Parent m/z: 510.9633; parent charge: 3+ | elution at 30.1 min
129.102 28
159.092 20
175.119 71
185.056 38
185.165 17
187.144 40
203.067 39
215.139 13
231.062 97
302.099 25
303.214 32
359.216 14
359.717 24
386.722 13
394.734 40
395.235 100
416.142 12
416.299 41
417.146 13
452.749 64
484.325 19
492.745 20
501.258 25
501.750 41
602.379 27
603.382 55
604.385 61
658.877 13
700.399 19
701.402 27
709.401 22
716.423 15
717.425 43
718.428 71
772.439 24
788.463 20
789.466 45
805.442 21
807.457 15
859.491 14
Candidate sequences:
#1 ITTDKIIQDDKIK: probable, 90%
Modified residues: none
Elemental formula: C67H119N17O23
Theoretical neutral mass: 1529.8665 Da
Precursor mass error: +1.0 ppm
Source protein: Uncharacterized protein (SMUL_1495, A0AA86AL15)
Protein positions: 483-495
Organism: Sulfurospirillum multivorans
Order taken from the database: T3-I6, I7-K13
What each peak is:
129.102 28 y1-H2O
159.092 20 ?
175.119 71 ?
185.056 38 ?
185.165 17 ?
187.144 40 a2
203.067 39 ?
215.139 13 b2
231.062 97 ?
302.099 25 ?
303.214 32 ?
359.216 14 ?
359.717 24 ?
386.722 13 ?
394.734 40 ?
395.235 100 ?
416.142 12 ?
416.299 41 ?
417.146 13 ?
452.749 64 ?
484.325 19 ?
492.745 20 ?
501.258 25 ?
501.750 41 ?
602.379 27 ?
603.382 55 ?
604.385 61 ?
658.877 13 y11^2
700.399 19 y12-H2O^2
701.402 27 ?
709.401 22 y12^2
716.423 15 ?
717.425 43 ?
718.428 71 ?
772.439 24 ?
788.463 20 ?
789.466 45 ?
805.442 21 ?
807.457 15 ?
859.491 14 y7

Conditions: Organisms in this study: Sulfurospirillum multivorans and Sulfurospirillum cavolei NBRC 109482. Experimental condition: material: cells; extract: crude extract, short SDS gel cleanup. The sample was digested using trypsin. MS instrument: Orbitrap Fusion | fragmentation: HCD.